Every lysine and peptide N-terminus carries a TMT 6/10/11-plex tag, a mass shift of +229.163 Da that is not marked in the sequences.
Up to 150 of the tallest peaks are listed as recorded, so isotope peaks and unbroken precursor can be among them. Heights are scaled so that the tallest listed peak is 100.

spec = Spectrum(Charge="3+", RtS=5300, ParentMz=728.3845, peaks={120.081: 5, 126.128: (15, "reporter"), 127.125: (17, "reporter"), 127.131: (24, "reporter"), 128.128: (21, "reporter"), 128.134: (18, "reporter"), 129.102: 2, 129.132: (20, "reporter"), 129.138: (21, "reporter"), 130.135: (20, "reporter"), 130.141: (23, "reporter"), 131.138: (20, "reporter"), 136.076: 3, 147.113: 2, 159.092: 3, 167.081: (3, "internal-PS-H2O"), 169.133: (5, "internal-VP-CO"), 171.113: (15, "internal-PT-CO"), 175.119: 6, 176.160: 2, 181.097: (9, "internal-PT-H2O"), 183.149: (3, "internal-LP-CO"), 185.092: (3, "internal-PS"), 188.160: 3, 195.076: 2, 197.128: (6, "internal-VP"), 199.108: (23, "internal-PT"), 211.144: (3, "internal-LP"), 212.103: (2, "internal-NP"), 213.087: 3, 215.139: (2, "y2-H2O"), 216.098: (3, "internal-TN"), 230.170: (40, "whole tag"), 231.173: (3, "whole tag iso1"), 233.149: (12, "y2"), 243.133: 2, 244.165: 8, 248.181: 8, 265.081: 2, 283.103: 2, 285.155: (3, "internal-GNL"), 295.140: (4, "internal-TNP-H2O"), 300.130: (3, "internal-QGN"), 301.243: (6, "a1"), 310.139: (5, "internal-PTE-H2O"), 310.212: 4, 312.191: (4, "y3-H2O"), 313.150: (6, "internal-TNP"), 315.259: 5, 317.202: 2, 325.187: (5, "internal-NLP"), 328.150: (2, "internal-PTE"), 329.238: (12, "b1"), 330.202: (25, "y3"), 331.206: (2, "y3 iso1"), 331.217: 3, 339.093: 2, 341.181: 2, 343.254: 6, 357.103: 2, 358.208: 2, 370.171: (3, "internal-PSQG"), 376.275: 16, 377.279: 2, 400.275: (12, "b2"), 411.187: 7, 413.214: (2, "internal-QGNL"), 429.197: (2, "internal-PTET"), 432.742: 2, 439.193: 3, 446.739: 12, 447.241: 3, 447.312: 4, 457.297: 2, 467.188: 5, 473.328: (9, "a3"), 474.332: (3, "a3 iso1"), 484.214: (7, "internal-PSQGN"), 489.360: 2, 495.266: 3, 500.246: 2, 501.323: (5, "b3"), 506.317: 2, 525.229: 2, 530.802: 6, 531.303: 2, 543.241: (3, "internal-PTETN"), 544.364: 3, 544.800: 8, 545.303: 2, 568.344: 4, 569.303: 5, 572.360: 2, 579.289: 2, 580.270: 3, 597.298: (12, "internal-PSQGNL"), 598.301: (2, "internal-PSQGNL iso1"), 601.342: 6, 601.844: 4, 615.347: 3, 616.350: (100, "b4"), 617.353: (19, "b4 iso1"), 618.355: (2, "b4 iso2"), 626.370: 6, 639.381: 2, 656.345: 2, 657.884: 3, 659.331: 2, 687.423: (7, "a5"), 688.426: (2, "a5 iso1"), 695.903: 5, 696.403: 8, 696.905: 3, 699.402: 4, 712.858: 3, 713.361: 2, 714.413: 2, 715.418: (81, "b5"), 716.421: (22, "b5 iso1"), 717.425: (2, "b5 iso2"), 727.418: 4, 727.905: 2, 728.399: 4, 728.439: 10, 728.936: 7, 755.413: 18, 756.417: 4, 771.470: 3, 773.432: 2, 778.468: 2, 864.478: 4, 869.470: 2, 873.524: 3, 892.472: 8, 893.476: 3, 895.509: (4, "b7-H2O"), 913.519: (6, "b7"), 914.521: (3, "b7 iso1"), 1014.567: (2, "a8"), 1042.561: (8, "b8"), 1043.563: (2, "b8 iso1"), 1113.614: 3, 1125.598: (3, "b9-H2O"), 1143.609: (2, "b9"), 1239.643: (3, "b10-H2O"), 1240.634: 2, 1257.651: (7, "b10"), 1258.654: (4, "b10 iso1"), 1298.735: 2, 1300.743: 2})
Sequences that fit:
#1 VATDVPTETNPSQGNLPTL, very high, 99%
Chemical formula: C91[13C]4H156N23[15N]O34 | Matched intensity: 69% | Protein: Accessory gland-specific peptide 26Aa (Acp26Aa, P10333) | Organism: Drosophila melanogaster

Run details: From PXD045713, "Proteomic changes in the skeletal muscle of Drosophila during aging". Derived from Drosophila melanogaster. Conditions of this sample: run type: fraction series; strain: w1118; material: thorax (skeletal muscle), male; mixed conditions: age 1 week and 8 weeks; fraction: 8. The digest was prepared with trypsin. The instrument was Orbitrap Fusion, and the fragmentation method was HCD.